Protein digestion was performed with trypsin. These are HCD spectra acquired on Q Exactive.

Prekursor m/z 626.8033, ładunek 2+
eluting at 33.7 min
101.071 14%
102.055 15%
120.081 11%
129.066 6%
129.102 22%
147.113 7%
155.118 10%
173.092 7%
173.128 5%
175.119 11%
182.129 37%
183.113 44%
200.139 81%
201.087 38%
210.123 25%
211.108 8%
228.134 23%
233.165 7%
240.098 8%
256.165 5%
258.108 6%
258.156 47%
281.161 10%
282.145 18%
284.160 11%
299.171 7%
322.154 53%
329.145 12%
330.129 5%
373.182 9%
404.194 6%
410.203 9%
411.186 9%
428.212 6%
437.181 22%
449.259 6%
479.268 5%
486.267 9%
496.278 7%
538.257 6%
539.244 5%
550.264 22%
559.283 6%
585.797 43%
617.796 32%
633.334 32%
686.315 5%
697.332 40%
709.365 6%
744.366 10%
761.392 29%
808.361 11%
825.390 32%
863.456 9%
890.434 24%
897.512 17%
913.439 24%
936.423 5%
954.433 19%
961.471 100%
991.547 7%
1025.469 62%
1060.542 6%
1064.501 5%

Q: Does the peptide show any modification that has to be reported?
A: Yes. On the peptide: deamidation on N8 and oxidation on M9.

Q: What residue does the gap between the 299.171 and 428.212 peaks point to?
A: Observed 129.041, residue mass 129.043, matched to glutamate (E).

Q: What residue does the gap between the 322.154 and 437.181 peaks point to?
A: The gap is 115.027, which matches asparagine (N) with deamidation, residue mass 115.027.

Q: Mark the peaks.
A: 175.119 [y1 +R], 322.154 [y2 +M(+15.99)], 437.181 [y3 +N(+0.98)], 550.264 [y4 +L], 697.332 [y5 +F], 825.390 [y6 +Q], 954.433 [y7 +E], 1025.469 [y8 +A], 228.134 [b2 +QV], 299.171 [b3 +A], 428.212 [b4 +E], 258.156 [y2-CH4SO], 373.182 [y3-CH4SO], 486.267 [y4-CH4SO], 633.334 [y5-CH4SO], 761.392 [y6-CH4SO], 808.361 [y6-NH3], 890.434 [y7-CH4SO], 936.423 [y7-H2O], 961.471 [y8-CH4SO], 1060.542 [y9-CH4SO], 210.123 [b2-H2O], 211.108 [b2-NH3], 281.161 [b3-H2O], 282.145 [b3-NH3], 410.203 [b4-H2O], 411.186 [b4-NH3], 538.257 [b5-H2O], 539.244 [b5-NH3], 686.315 [b6-NH3], 913.439 [b8-H2O], 101.071 [a1], 200.139 [a2], 617.796 [prec-H2O^2], 173.092 [int. AE-CO], 201.087 [int. AE], 240.098 [int. EQ-H2O], 258.108 [int. EQ], 329.145 [int. AEQ], 102.055 [Imm-E], 120.081 [Imm-F]

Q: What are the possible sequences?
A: QVAEQFLN(+0.98)M(+15.99)R
Probability correct: 0.99
Could also be: nothing close

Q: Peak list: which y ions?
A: y1, y2, y3, y4, y5, y6, y7 and y8.